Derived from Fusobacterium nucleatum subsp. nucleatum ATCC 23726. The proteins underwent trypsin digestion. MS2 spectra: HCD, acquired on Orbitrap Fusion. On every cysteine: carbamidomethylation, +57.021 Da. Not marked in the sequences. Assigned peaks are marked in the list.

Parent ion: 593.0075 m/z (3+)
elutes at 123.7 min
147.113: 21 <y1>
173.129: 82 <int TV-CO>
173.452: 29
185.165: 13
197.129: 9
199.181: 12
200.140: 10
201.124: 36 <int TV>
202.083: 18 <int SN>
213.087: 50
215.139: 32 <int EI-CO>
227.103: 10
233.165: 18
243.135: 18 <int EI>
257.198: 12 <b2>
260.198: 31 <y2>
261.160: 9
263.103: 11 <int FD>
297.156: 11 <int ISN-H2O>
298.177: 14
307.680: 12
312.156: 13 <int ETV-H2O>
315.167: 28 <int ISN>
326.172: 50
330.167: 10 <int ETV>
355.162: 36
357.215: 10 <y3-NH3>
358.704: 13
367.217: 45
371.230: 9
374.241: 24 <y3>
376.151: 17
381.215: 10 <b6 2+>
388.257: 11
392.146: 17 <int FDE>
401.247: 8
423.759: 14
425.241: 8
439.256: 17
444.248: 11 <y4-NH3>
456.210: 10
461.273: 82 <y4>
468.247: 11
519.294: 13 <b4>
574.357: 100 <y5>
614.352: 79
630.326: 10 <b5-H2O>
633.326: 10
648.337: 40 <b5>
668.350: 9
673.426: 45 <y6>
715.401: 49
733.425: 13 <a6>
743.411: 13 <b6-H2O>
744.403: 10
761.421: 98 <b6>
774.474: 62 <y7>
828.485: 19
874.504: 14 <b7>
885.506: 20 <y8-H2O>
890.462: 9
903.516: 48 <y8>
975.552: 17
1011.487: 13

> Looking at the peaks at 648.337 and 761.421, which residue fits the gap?
gap=113.084; residue=leucine or isoleucine (L/I); residue mass=113.084

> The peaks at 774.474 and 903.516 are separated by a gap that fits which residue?
gap=129.042; residue=glutamate (E); residue mass=129.043

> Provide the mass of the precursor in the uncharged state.
Multiplying (m/z − 1.00728) by 3 gives a neutral mass of 1776.001 Da.

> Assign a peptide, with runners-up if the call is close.
- KKFDEIIETVISNLK: 99%

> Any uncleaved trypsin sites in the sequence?
2, located after K1 and K2.

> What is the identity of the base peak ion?
m/z 574.357 is y5: the last 5 residues (ISNLK), charge 1+.